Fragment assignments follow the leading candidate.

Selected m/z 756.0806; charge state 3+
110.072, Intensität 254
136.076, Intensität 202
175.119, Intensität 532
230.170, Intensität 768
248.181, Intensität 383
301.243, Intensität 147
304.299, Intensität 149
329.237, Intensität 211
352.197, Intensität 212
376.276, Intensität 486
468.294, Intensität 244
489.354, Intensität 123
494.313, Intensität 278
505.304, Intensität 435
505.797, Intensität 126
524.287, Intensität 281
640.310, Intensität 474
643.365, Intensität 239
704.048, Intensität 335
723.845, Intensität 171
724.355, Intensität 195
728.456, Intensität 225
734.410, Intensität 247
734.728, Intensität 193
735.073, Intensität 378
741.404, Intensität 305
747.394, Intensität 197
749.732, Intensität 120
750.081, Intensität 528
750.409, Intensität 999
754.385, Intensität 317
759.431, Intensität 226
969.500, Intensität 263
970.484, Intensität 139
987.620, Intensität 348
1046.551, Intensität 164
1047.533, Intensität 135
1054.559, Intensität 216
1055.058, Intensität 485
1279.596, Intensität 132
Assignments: -
ID: no peptide assigned
Precursor neutral mass: 2265.220 Da

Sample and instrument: The sample analysed here came from Rattus norvegicus. Sample conditions: material: adenohypophysis; multiplexed conditions: negative control and GnRH (gonadorelin) treated. The peptides come from proteins digested with trypsin. These are HCD spectra acquired on Q Exactive HF.